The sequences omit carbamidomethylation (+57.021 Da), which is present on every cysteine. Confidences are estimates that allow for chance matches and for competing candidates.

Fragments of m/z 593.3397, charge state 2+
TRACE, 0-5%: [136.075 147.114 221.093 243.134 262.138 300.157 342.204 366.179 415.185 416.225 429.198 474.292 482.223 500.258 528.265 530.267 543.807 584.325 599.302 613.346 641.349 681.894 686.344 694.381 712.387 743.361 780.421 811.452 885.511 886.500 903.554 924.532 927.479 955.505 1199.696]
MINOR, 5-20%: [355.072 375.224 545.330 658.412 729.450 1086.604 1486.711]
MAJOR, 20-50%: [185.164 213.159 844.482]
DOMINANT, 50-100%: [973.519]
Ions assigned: 147.114 = y1; 262.138 = y2; 375.224 = y3; 474.292 = y4; 545.330 = y5; 658.412 = y6; 729.450 = y7; 844.482 = y8; 973.519 = y9; 1086.604 = y10; 543.807 = y10++; 213.159 = b2; 342.204 = b3; 528.265 = b5; 641.349 = b6; 712.387 = b7; 811.452 = b8; 924.532 = b9; 955.505 = y9-H2O; 694.381 = b7-H2O; 185.164 = a2; 243.134 = int. LE; 300.157 = int. DAL; 429.198 = int. LEDA
Peptide matches:
  VLEDALAVLDK | confident
Modified residues: none
Elemental formula: C53H92N12O18
Theoretical neutral mass: 1184.6653 Da
Mass error: -0.3 ppm
Explained intensity: 86%
Backbone bonds with an ion: 10 of 10
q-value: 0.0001
From protein: T-complex protein 1 subunit gamma (CEY00_Acc18148, A0A2R6QGP9)
Position in protein: 127-137
Taxon: Actinidia chinensis
Measured neutral mass: 1184.665 Da
Residues whose order the peaks leave open: none

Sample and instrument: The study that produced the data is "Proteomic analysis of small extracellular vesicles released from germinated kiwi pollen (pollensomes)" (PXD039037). The sample derives from Actinidia chinensis. EVs pelleted by ultracentrifugation (100000 g) from germination medium, lysed in RIPA, S-trap trypsin digestion, RP-HPLC (C18 microflow) on TripleTOF 6600+, data-dependent acquisition (Top 30). The sample: material: extracellular vesicles from pollen; treatment: germinated pollen; medium: germination medium (10% sucrose, boric acid, calcium nitrate). The peptides result from digestion with trypsin. MS/MS acquired on TripleTOF 6600.